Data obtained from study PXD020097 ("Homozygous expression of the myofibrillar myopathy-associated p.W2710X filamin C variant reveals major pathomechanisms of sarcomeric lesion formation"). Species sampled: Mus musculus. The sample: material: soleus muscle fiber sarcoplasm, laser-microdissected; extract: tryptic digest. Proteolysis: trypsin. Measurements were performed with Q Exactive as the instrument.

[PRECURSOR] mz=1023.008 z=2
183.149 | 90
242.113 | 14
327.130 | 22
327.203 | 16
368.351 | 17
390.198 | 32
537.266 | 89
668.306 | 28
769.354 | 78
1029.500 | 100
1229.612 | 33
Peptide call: EASGPINFTVFLTMFGE(+57.02)K
Certainty: very low
Other contenders: none
Measured neutral mass: 2044.001 Da
Fragment matches: y(3) +GE(+57.02)K = 390.198, y(4) +F = 537.266, y(5) +M = 668.306, y(6) +T = 769.354, y(8) +FL = 1029.500, y(10) +TV = 1229.612, b(4)-18 = 327.130, internal-SGP = 242.113